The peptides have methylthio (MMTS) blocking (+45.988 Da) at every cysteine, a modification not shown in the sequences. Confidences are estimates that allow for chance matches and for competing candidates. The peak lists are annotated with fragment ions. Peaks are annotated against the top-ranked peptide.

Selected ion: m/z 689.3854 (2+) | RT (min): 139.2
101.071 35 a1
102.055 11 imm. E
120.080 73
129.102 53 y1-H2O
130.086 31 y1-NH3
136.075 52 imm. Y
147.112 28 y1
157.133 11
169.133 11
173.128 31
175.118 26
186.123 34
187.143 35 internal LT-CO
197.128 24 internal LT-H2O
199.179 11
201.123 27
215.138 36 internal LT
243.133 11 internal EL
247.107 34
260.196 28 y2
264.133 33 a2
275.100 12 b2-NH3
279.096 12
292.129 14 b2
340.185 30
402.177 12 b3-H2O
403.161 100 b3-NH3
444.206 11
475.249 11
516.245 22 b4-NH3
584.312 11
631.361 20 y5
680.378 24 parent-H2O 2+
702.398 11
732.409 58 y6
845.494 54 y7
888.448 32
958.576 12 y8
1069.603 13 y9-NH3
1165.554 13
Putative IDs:
1) QYQLLTELELK - 0.99
PTMs: none; Elemental formula: C63H104N14O20; Monoisotopic mass: 1376.7551 Da; Error: +0.8 ppm; Explained intensity: 65%; Taxon: Saccharomyces cerevisiae; Residues whose order the peaks leave open: Q1-Y2, E7-E9

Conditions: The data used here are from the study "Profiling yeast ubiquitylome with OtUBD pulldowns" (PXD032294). Sample from Saccharomyces cerevisiae. Yeast grown in YPD to mid-log phase and lysed by cryogrinding with NEM. Lysate was native or urea-denatured, then pulled down with OtUBD or control resin and eluted with glycine pH 2.5. Proteins were MMTS-alkylated, trypsin-digested and analysed by LC-MS/MS on a Q Exactive. Sample details: material: whole cell lysate, affinity pulldown eluate; medium: YPD; time: mid-exponential phase. Cleavage enzyme: trypsin. Instrument = Q Exactive.